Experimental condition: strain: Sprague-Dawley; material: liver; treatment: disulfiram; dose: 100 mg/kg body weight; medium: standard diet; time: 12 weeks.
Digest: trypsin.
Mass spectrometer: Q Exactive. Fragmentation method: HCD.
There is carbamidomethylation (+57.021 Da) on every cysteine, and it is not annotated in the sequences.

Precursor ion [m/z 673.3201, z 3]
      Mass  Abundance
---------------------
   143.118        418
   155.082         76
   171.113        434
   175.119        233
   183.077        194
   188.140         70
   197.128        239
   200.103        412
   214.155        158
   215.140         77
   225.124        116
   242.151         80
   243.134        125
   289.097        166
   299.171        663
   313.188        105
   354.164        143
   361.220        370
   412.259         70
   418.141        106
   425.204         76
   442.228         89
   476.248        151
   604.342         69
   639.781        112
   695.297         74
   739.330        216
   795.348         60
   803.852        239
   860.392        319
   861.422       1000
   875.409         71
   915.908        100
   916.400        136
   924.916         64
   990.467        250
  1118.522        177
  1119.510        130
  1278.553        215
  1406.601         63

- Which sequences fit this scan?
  {"VAQLEAQCQEPCKDSVR": 0.99}

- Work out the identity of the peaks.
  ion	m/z
y1 +R	175.12
y3 +SV	361.22
y4 +D	476.25
y5 +K	604.34
y7 +PC	861.42
y8 +E	990.47
y9 +Q	1118.52
y10 +C	1278.55
y10++	639.78
y11 +Q	1406.60
y12++ +A	739.33
y13++ +E	803.85
y14++ +L	860.39
b2 +VA	171.11
b3 +Q	299.17
b4 +L	412.26
y11-NH3++	695.30
y15-NH3++	915.91
a2	143.12
internal AQ	200.10
internal QL-CO	214.16
internal LE-CO	215.14
internal LE-H2O	225.12
internal QL	242.15
internal LE	243.13
internal QC	289.10
internal AQL	313.19
internal CQE	418.14
internal AQLE	442.23

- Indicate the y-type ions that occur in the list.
  y1, y3, y4, y5, y7, y8, y9, y10, y11, y12, y13 and y14.

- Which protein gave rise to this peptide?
  Fibrinogen gamma chain (Fgg, P02680), residues 154 to 170.